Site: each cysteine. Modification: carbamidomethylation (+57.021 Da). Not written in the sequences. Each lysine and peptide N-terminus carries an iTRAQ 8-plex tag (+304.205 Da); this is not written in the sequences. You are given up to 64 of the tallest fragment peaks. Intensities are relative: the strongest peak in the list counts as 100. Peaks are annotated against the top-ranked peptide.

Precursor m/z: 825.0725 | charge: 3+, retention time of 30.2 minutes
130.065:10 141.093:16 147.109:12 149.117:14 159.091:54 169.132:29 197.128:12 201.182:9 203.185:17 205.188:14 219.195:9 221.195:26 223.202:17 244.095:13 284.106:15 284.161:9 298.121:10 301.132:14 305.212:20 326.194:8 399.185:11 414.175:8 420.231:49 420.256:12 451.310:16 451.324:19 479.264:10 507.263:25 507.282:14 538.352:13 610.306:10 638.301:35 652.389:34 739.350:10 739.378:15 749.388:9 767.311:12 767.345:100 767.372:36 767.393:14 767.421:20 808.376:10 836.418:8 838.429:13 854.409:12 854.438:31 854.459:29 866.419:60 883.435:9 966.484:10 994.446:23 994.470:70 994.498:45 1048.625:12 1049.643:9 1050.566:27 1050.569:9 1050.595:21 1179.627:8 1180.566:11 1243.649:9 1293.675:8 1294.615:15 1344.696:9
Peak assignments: 159.091 W immonium, 169.132 int. PV-CO, 197.128 int. PV, 244.095 int. NE, 284.161 int. PVS, 301.132 int. WN, 305.212 whole tag, 399.185 int. PVSD, 451.324 y1, 507.263 b2, 538.352 y2, 610.306 a3, 638.301 b3, 652.389 y4, 767.345 b4, 767.421 y5, 838.429 a5, 854.459 y6, 866.419 b5, 966.484 a6, 994.470 b6, 1050.569 y8, 1179.627 y9, 1180.566 b7, 1293.675 y10, 1294.615 b8
Candidate sequences: {"DSMEVQWNEPVSDGGSK": "99%"}
Chemical formula: C91[13C]14H165N27[15N]2O37S
Precursor error: -3.9 ppm
Share of listed intensity explained: 52%
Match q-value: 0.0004
From protein: Titin (TTN, A0ABI8A553)
Position in protein: 24498-24514
Protein's organism: Felis catus
Residues the ladder does not order: D1-S2, P10-V11

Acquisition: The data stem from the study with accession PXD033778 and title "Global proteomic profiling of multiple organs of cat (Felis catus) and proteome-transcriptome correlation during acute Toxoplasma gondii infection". The biological material was derived from Felis catus. Sample conditions: time: 7 days post-infection. The proteins underwent trypsin digestion. MS used: TripleTOF 5600.